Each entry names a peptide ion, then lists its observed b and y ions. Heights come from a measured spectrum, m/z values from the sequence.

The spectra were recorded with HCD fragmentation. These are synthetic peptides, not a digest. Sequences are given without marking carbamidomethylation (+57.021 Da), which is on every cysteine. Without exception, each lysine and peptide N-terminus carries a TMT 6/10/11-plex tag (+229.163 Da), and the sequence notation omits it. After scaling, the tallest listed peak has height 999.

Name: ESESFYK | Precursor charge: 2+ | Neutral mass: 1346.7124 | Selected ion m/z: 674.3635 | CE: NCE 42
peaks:
359.213  829 b1, 376.276  999 y1, 446.245  400 b2, 539.339  669 y2, 575.287  729 b3
662.319  799 b4, 686.407  260 y3, 773.440  400 y4, 809.388  509 b5, 902.482  100 y5
972.451  220 b6, 989.514  320 y6
END

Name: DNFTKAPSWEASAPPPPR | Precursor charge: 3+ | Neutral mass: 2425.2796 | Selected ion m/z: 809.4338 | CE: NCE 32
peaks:
175.119  70 y1, 272.172  40 y2, 282.169  60 y5²⁺, 345.197  230 b1, 369.224  80 y3
459.240  80 b2, 466.277  160 y4, 532.811  410 b5²⁺, 563.330  809 y5, 568.329  999 b6²⁺
606.308  60 b3, 616.856  40 b7²⁺, 634.367  110 y6, 660.372  360 b8²⁺, 707.356  50 b4
721.399  250 y7, 753.411  230 b9²⁺, 792.436  360 y8, 817.933  589 b10²⁺, 853.451  290 b11²⁺
860.473  90 y14²⁺, 896.967  330 b12²⁺, 910.996  70 y15²⁺, 921.479  140 y9, 932.486  559 b13²⁺
981.012  60 b14²⁺, 984.531  50 y16²⁺, 1041.552  170 y17²⁺, 1064.614  50 b5, 1107.558  110 y10
1126.591  60 b17²⁺, 1194.590  40 y11, 1291.643  310 y12, 1362.680  60 y13
END

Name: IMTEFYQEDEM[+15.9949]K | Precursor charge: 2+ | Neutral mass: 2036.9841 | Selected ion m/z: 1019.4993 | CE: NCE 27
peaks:
343.254  999 b1, 376.276  340 y1, 474.295  599 b2, 523.311  240 y2, 575.342  290 b3
652.354  559 y3, 704.385  559 b4, 767.381  160 y4, 848.376  20 y11²⁺, 851.453  310 b5
896.423  130 y5, 1014.517  220 b6, 1024.482  140 y6, 1142.575  100 b7, 1187.545  130 y7
1271.618  110 b8, 1334.614  110 y8, 1386.645  210 b9, 1463.656  40 y9, 1515.688  70 b10
1564.704  40 y10, 1695.744  40 y11
END

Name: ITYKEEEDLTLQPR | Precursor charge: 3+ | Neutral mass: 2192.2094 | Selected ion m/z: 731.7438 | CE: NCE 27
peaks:
175.119  60 y1, 272.172  110 y2, 343.254  190 b1, 400.230  40 y3, 444.302  40 b2
482.815  60 b4²⁺, 513.314  40 y4, 547.337  160 b5²⁺, 611.858  180 b6²⁺, 614.362  30 y5
676.379  160 b7²⁺, 727.446  470 y6, 733.893  999 b8²⁺, 790.435  110 b9²⁺, 793.933  70 y11²⁺
840.958  190 b10²⁺, 842.473  60 y7, 875.465  70 y12²⁺, 897.500  130 b11²⁺, 925.989  290 y13²⁺
961.530  220 b12²⁺, 971.516  60 y8, 1010.056  70 b13²⁺, 1229.601  40 y10
END

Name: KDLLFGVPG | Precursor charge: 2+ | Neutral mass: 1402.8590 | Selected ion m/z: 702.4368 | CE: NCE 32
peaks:
173.092  470 y2, 272.160  10 y3, 464.815  120 b4²⁺, 538.349  140 b5²⁺, 566.860  999 b6²⁺
587.428  10 b1, 616.394  480 b7²⁺, 815.539  10 b3, 928.623  20 b4, 1075.692  20 b5
1132.713  70 b6, 1231.781  60 b7
END

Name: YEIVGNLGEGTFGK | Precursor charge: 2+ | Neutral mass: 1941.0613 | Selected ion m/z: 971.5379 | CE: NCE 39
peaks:
376.276  210 y1, 393.234  340 b1, 433.297  330 y2, 522.276  999 b2, 580.366  170 y3
635.360  450 b3, 681.413  60 y4, 734.429  220 b4, 738.435  200 y5, 791.450  100 b5
867.477  50 y6, 905.493  170 b6, 924.499  190 y7, 1018.577  60 b7, 1037.583  70 y8
1075.599  30 b8, 1151.626  40 y9, 1204.641  40 b9, 1208.647  150 y10, 1261.663  20 b10
1307.716  70 y11, 1362.710  10 b11, 1420.800  20 y12
END

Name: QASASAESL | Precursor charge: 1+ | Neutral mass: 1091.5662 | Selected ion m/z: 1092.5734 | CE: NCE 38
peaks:
132.102  10 y1, 219.134  30 y2, 358.229  999 b1, 429.266  619 b2, 516.298  739 b3
587.335  470 b4, 674.367  579 b5, 745.404  260 b6, 874.447  290 b7, 961.479  90 b8
END

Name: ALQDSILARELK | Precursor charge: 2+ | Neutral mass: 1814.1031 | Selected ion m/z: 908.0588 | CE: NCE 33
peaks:
301.207  344 b1, 376.276  310 y1, 414.291  241 b2, 489.360  207 y2, 542.350  172 b3
579.874  999 y8²⁺, 599.361  34 b9²⁺, 618.402  103 y3, 637.388  69 y9²⁺, 657.377  758 b4
663.883  103 b10²⁺, 701.417  34 y10²⁺, 720.425  138 b11²⁺, 744.409  103 b5, 757.959  103 y11²⁺
774.503  69 y4, 845.541  138 y5, 857.493  276 b6, 958.625  103 y6, 970.577  69 b7
1041.614  34 b8, 1071.709  69 y7, 1158.741  517 y8, 1197.715  34 b9, 1273.768  138 y9
1326.758  69 b10, 1401.826  138 y10, 1439.842  69 b11
END

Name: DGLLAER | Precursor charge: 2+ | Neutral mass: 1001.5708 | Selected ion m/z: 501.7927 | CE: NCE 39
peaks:
175.119  769 y1, 304.162  40 y2, 345.197  999 b1, 375.199  50 y3, 402.219  80 b2
488.283  40 y4, 515.303  350 b3, 628.387  320 b4, 658.388  789 y6, 699.424  200 b5
828.466  110 b6
END

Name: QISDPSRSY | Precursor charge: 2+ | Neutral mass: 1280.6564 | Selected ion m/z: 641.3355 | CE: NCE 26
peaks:
269.113  10 y2, 358.229  50 b1, 471.313  30 b2, 507.283  50 b7²⁺, 550.799  20 b8²⁺
558.345  10 b3, 609.299  939 y5, 673.372  999 b4, 811.358  20 y7, 924.442  30 y8
END

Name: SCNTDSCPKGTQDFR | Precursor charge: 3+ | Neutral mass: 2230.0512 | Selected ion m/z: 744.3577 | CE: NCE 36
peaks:
175.119  210 y1, 317.202  74 b1, 322.187  999 y2, 437.214  21 y3, 477.233  42 b2
589.330  63 y8²⁺, 591.276  32 b3, 666.321  21 y5, 669.345  42 y9²⁺, 692.323  53 b4
712.861  326 y10²⁺, 754.866  63 b9²⁺, 783.376  42 b10²⁺, 807.350  315 b5, 833.900  21 b11²⁺
894.382  53 b6, 897.929  42 b12²⁺, 955.443  526 b13²⁺, 957.935  21 y14²⁺, 1028.977  84 b14²⁺
1054.413  42 b7, 1177.653  42 y8
END

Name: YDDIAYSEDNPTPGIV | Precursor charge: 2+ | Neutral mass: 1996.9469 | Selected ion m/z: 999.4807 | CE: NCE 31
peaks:
231.170  120 y2, 288.192  30 y3, 385.245  999 y4, 393.234  40 b1, 486.292  20 y5
508.260  100 b2, 583.345  70 y6, 623.287  250 b3, 736.371  190 b4, 807.409  390 b5
970.472  360 b6, 1057.504  100 b7, 1186.547  100 b8, 1301.573  240 b9, 1415.616  380 b10
1512.669  40 b11, 1613.717  120 b12
END

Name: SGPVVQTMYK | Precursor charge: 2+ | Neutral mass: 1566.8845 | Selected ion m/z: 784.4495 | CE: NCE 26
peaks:
317.202  666 b1, 374.224  500 b2, 376.276  666 y1, 539.339  666 y2, 570.345  666 b4
669.413  999 b5, 670.380  500 y3, 771.427  666 y4, 797.472  500 b6, 898.520  333 b7
899.486  833 y5, 998.554  500 y6, 1029.560  333 b8, 1192.623  333 b9, 1194.675  333 y8
1251.697  333 y9
END

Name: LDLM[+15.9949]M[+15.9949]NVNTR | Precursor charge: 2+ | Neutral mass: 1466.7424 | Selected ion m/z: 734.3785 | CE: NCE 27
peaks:
175.119  260 y1, 276.167  60 y2, 343.254  420 b1, 390.210  90 y3, 458.281  999 b2
571.365  140 b3, 603.321  70 y5, 718.401  130 b4, 979.479  50 b6, 1010.476  240 y8
1078.547  100 b7
END